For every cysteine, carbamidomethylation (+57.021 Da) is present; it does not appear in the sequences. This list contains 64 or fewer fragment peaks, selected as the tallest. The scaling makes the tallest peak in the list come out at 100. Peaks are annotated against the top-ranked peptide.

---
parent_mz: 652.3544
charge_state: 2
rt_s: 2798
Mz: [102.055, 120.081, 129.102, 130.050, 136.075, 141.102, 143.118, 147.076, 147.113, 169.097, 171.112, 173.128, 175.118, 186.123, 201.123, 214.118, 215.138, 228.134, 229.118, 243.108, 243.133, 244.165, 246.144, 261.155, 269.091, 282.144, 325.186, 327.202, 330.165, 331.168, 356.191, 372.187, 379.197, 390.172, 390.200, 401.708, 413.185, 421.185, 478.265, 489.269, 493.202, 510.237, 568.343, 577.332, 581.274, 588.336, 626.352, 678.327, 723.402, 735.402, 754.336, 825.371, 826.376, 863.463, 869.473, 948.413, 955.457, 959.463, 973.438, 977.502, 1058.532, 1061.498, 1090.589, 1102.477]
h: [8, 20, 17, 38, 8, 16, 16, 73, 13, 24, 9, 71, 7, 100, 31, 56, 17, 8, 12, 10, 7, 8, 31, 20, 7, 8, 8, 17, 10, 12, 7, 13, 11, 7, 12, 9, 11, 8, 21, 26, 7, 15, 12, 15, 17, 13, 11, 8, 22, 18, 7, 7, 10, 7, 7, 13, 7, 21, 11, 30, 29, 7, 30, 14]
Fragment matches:
147.113: y_1 +K
261.155: y_2 +N
390.200: y_3 +E
489.269: y_4 +V
588.336: y_5 +V
735.402: y_6 +F
863.463: y_7 +Q
977.502: y_8 +N
1090.589: y_9 +L
214.118: b_2 +NV
327.202: b_3 +L
129.102: y_1-H2O
372.187: y_3-H2O
186.123: a_2
356.191: int. LNQ
102.055: immonium E
120.081: immonium F
Sequence: NVLNQFVVENK
Estimated confidence: 99%
Modified residues: none
Chemical formula: C58H94N16O18
Mass error: +0.8 ppm
Matched intensity: 36%
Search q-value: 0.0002
Residues the ladder does not order: N1-V2

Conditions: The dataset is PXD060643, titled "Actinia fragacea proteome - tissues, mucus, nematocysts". Biological source: Actinia fragacea. Proteins were subjected to digestion with trypsin. Data were collected on Q Exactive HF.